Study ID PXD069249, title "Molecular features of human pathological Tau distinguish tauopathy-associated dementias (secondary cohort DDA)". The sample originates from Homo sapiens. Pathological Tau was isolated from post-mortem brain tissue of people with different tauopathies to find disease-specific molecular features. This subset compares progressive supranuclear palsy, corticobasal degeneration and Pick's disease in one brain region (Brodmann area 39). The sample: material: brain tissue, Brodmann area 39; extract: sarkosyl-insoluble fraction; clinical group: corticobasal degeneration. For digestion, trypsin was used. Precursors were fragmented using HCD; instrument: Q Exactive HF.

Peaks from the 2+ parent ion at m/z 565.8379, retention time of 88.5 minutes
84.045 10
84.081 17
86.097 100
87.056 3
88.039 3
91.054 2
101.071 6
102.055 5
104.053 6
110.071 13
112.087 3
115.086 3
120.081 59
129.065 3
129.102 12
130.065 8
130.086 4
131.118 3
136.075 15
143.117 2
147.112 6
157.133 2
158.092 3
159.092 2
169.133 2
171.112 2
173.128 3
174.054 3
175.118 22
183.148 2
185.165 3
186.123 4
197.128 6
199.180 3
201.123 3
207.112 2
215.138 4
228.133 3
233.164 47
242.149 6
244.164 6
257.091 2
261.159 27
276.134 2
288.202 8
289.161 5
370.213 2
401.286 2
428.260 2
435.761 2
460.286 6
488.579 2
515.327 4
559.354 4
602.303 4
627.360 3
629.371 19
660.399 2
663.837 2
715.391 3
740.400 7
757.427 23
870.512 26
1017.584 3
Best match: LFLQNNLIR 0.99
Mods: none; Neutral mass: 1129.661 Da
Peak assignments: 84.05 (immonium Q-NH3), 86.10 (immonium L/I), 87.06 (immonium N), 101.07 (immonium Q), 112.09 (immonium R-NH3), 120.08 (immonium F), 158.09 (y1-NH3), 175.12 (y1), 228.13 (int(NL)), 233.16 (a2), 242.15 (int(LQ)), 261.16 (b2), 288.20 (y2), 401.29 (y3), 435.76 (y7^2), 515.33 (y4), 629.37 (y5), 740.40 (y6-NH3), 757.43 (y6), 870.51 (y7), 1017.58 (y8)